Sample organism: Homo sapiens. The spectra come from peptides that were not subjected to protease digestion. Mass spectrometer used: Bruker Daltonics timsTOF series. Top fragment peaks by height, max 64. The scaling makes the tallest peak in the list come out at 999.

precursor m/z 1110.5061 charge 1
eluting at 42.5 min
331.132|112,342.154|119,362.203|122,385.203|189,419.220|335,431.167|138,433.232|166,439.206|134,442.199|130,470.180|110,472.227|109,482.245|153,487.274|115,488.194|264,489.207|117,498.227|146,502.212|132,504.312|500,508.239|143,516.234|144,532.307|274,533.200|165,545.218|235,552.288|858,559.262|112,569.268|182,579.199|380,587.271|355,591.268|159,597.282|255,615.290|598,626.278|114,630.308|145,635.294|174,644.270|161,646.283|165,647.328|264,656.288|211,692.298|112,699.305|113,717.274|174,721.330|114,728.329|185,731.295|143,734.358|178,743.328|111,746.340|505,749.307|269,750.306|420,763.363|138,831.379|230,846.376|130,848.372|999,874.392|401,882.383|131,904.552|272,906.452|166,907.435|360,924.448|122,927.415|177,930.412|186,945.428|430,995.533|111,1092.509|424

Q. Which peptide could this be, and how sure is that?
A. YVVGIDSDGW (firm)

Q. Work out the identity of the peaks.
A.
579.199: y5
692.298: y6
749.307: y7
848.372: y8
362.203: b3
419.220: b4
532.307: b5
647.328: b6
734.358: b7
731.295: y7-18
831.379: b8-18
504.312: a5
1092.509: p-18
385.203: VGID internal
431.167: IDSD internal

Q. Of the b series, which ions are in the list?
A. b3, b4, b5, b6 and b7.

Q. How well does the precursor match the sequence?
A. We calculate m/z 1110.5102, so the error is -3.7 ppm.

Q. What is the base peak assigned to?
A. Identity of m/z 848.372: y8 - the last 8 residues (VGIDSDGW), charge 1+.

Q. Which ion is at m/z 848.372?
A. The peak at m/z 848.372 comes from y8, that is, the last 8 residues (VGIDSDGW), charge 1+.